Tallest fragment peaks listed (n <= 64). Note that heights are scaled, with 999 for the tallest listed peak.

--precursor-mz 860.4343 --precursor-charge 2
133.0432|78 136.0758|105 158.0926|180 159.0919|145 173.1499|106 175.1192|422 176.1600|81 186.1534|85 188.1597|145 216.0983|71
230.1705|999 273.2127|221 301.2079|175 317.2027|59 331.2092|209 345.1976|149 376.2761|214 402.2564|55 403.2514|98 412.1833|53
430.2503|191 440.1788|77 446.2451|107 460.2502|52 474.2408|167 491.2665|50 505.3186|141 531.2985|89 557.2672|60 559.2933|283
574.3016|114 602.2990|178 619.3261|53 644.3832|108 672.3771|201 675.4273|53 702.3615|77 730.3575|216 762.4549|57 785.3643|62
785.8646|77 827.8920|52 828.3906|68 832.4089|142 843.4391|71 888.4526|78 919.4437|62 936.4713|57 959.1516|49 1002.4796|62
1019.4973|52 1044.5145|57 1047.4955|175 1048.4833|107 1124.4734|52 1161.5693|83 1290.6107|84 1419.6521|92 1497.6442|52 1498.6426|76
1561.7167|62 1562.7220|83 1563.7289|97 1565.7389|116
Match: [TMT6plex]-AEELC[Carbamidomethyl]SQVNEGVR
Probability correct: 99%
Elemental formula: C67[13C]4H119N20[15N]O26S
Calculated monoisotopic mass: 1718.8460 Da
Mass error: +4.7 ppm
Bond coverage: 10 of 12
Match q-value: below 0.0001
Observed mass: 1718.854 Da
Peaks accounted for:
133.0432|78 [immonium C(cam)] 136.0758|105 [?] 158.0926|180 [y1-NH3] 159.0919|145 [?] 173.1499|106 [?] 175.1192|422 [y1] 176.1600|81 [?] 186.1534|85 [?] 188.1597|145 [?] 216.0983|71 [?]
230.1705|999 [tag ion] 273.2127|221 [a1] 301.2079|175 [b1] 317.2027|59 [?] 331.2092|209 [y3] 345.1976|149 [?] 376.2761|214 [?] 402.2564|55 [a2] 403.2514|98 [?] 412.1833|53 [?]
430.2503|191 [b2] 440.1788|77 [?] 446.2451|107 [?] 460.2502|52 [y4] 474.2408|167 [?] 491.2665|50 [?] 505.3186|141 [?] 531.2985|89 [a3] 557.2672|60 [y5-NH3] 559.2933|283 [b3]
574.3016|114 [?] 602.2990|178 [?] 619.3261|53 [?] 644.3832|108 [a4] 672.3771|201 [b4] 675.4273|53 [?] 702.3615|77 [?] 730.3575|216 [?] 762.4549|57 [?] 785.3643|62 [?]
785.8646|77 [?] 827.8920|52 [?] 828.3906|68 [?] 832.4089|142 [b5] 843.4391|71 [?] 888.4526|78 [y8] 919.4437|62 [b6] 936.4713|57 [?] 959.1516|49 [?] 1002.4796|62 [?]
1019.4973|52 [a7] 1044.5145|57 [?] 1047.4955|175 [b7] 1048.4833|107 [y9] 1124.4734|52 [?] 1161.5693|83 [y10] 1290.6107|84 [y11] 1419.6521|92 [y12] 1497.6442|52 [?] 1498.6426|76 [?]
1561.7167|62 [?] 1562.7220|83 [?] 1563.7289|97 [?] 1565.7389|116 [?]

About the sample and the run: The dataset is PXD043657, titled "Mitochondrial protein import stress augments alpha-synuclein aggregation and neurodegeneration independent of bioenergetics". The sample analysed here came from Mus musculus. Sample conditions: material: spinal cord, Triton X-100 insoluble fraction; extract: 0.5% Triton X-100 insoluble fraction. Proteolysis: trypsin. Measured on Orbitrap Fusion Lumos.